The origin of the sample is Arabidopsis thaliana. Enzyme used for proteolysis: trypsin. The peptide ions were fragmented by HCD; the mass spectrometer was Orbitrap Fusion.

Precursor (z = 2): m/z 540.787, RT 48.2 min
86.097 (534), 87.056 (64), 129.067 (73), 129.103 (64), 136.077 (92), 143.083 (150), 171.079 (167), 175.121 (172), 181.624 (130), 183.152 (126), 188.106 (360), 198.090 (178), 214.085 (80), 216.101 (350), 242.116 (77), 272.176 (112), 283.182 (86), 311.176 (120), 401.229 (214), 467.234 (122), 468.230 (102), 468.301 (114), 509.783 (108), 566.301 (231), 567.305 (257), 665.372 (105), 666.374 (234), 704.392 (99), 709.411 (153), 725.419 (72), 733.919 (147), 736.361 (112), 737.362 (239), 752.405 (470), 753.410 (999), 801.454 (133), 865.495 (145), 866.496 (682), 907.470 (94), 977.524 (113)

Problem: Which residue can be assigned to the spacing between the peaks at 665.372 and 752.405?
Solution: The spacing comes out at 87.033. That corresponds to serine (S), residue mass 87.032.

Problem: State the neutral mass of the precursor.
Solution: The value is 1079.559 Da, the product of (m/z − 1.00728) and 2.

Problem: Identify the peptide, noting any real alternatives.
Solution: NTLSVVYER
Match confidence: 99%

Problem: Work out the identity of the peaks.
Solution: 86.097 [immonium L/I] | 752.405 [y6] | 188.106 [a2] | 216.101 [b2] | 566.301 [y4] | 198.090 [b2-H2O] | 175.121 [y1] | 865.495 [y7] | 467.234 [y3] | 311.176 [b3-H2O] | 665.372 [y5] | 136.077 [immonium Y] | 87.056 [a1]